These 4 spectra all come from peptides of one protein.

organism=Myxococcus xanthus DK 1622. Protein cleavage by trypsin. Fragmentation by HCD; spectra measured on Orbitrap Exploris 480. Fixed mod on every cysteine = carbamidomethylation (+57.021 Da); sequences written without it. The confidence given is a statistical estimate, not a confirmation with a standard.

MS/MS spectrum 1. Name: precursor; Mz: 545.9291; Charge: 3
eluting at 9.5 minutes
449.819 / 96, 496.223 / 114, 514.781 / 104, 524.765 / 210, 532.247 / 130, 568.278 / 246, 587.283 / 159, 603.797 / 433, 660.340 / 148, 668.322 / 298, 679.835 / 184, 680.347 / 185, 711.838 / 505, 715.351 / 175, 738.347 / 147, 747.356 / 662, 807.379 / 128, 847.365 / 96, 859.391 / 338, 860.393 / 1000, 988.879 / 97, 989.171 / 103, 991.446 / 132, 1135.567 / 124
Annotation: {"y10^2": 524.765, "y5": 532.247, "y11^2": 568.278, "y12^2": 603.797, "y6": 660.340, "y13^2": 668.322, "y14-CH4SO^2": 679.835, "y14^2": 711.838, "y15-H2O^2": 738.347, "y15^2": 747.356, "y7": 807.379, "y8-H2O": 860.393, "y11": 1135.567}
Candidate: AAASEASGLAM(ox)KGDNAR
Probability correct: 0.99
Could also be: none found

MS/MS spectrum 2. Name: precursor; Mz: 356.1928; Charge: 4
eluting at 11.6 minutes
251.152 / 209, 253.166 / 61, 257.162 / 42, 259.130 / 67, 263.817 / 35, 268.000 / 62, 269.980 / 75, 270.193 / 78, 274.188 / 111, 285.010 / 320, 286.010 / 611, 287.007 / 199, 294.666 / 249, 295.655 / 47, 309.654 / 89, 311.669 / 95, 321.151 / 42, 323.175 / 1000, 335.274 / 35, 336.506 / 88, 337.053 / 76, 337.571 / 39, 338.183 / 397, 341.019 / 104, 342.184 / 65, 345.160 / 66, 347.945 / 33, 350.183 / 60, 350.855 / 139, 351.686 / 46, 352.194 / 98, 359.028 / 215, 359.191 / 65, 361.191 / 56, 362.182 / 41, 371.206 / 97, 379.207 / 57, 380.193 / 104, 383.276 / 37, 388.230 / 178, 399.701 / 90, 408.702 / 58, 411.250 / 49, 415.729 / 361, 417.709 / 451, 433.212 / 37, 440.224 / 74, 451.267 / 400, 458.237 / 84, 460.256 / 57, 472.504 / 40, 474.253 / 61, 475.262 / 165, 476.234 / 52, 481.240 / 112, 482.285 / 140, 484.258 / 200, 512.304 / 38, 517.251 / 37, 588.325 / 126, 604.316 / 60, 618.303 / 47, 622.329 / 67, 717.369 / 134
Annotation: {"b2": 251.152, "y2-NH3": 257.162, "y2": 274.188, "b5^2": 311.669, "prec-H2O^4": 351.686, "y6^2": 352.194, "b3-NH3": 362.182, "y3-NH3": 371.206, "b3": 379.207, "y3": 388.230, "b7-H2O^2": 408.702, "b7^2": 417.709, "y8^2": 458.237, "b8^2": 474.253, "y4": 475.262, "b5-H2O": 604.316, "b5": 622.329}
Candidate: HLQKDPDLSNVR
Probability correct: 0.99
Could also be: none found
Probable co-eluting peptide: THLEHIYR, charge 3, m/z 356.86; its peaks: y2 338.183, y3 451.267, b4 481.240, y4 588.325, b5 618.303, y5 717.369

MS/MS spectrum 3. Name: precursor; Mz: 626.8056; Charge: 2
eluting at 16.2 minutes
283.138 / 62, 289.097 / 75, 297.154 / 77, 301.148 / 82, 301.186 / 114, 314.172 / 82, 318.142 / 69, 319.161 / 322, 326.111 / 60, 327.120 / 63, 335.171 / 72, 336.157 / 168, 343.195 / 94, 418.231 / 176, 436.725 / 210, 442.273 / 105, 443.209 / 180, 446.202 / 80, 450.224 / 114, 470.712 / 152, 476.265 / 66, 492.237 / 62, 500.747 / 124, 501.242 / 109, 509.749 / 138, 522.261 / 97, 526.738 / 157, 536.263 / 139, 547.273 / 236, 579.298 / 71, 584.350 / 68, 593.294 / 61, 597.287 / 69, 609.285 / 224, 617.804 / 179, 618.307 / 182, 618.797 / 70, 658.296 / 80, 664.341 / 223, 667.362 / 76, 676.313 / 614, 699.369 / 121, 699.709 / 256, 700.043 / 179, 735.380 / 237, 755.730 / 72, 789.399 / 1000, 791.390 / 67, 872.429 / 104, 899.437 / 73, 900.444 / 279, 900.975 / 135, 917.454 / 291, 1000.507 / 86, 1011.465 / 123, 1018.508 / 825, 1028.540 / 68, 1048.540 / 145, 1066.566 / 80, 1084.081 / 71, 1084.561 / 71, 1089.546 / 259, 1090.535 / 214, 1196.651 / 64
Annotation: {"y3-H2O": 301.148, "b3-H2O": 318.142, "y3": 319.161, "b3": 336.157, "int TQL": 343.195, "y4": 418.231, "b4-H2O": 446.202, "y8-H2O^2": 450.224, "y9-H2O^2": 500.747, "y9-NH3^2": 501.242, "y9^2": 509.749, "y10-H2O^2": 536.263, "y5": 547.273, "prec-H2O^2": 617.804, "prec-H2O^2 iso1": 618.307, "y6-H2O": 658.296, "y6": 676.313, "y7": 789.399, "y8-H2O": 899.437, "y8-NH3": 900.444, "y8": 917.454, "y9-H2O": 1000.507, "y9": 1018.508, "y10": 1089.546}
Candidate: YATQLEEVDGK
Probability correct: 0.99
Could also be: none found

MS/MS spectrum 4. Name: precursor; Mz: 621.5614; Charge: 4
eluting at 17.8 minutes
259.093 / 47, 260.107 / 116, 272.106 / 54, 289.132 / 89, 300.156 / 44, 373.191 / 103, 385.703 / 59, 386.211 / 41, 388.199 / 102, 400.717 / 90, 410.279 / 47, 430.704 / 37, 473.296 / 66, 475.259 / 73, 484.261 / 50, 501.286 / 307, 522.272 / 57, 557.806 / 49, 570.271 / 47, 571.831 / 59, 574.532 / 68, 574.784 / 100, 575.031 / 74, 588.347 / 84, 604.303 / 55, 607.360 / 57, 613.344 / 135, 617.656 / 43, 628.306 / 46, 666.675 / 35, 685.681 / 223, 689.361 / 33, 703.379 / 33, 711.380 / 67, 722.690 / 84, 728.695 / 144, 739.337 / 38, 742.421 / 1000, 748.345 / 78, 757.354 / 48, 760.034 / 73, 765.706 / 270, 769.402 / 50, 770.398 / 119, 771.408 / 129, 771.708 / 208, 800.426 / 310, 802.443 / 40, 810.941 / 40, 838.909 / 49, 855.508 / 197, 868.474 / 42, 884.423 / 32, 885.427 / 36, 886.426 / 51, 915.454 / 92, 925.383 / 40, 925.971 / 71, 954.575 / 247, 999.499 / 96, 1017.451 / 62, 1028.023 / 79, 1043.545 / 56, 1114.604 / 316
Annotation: {"b3": 300.156, "y7^2": 400.717, "y4": 475.259, "y9^2": 522.272, "y5": 588.347, "y16^3": 617.656, "y17^3": 666.675, "y18^3": 685.681, "y6": 703.379, "y12^2": 711.380, "y19^3": 728.695, "y20^3": 771.708, "y7": 800.426, "y14^2": 810.941, "y8": 915.454, "y16^2": 925.971, "y17^2": 999.499, "y18^2": 1028.023, "y9": 1043.545}
Candidate: AVEEGFDDAKHLQKDPDLSNVR
Probability correct: 0.99
Could also be: none found
Probable co-eluting peptide: KCVIPAAGLGTR, charge 2, m/z 621.85; its peaks: b2 289.132, b3 388.199, b4 501.286, y8 742.421, y9 855.508, y10 954.575, y11 1114.604

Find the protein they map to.
Uncharacterized protein (MXAN_5404, Q1D1C2).

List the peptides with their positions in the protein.
AAASEASGLAMKGDNAR (121-137), AVEEGFDDAKHLQKDPDLSNVR (179-200), HLQKDPDLSNVR (189-200), YATQLEEVDGK (345-355).

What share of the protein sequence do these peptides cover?
In residues: 50 of 398, or 13%.